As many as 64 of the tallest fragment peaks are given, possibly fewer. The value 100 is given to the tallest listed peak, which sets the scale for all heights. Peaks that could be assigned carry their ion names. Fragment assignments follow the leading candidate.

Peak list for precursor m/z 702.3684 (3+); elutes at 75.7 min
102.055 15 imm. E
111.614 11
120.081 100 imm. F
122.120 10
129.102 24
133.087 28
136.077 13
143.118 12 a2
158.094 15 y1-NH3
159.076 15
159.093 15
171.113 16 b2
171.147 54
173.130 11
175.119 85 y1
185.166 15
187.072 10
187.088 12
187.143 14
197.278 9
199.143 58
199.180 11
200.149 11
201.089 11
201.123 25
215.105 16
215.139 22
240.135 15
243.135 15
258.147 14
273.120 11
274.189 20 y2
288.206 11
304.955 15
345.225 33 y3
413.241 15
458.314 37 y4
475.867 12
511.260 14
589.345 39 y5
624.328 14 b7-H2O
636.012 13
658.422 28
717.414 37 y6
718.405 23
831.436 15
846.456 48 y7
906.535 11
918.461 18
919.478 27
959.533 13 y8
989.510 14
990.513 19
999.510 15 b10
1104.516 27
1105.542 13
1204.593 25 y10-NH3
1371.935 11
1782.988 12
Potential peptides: {"IGAGELTLEDFLEQMLAVR": "99%"}
Chemical formula: C93H153N23O30S
Backbone bonds with an ion: 10 of 18
From protein: Signal recognition particle protein (ffh, P9WGD7)
Location: 329-347
Protein's organism: Mycobacterium tuberculosis
Precursor neutral mass: 2104.083 Da
Order taken from the database: I1-G2, A3-D10

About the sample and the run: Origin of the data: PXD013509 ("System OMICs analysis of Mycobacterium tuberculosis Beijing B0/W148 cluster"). Source species: Mycobacterium tuberculosis. Sample details: material: cells; medium: Middlebrook 7H9 with OADC; extract: whole-cell lysate, in-gel trypsin digest. Proteolysis was carried out with trypsin. What were the spectra measured on? Q Exactive.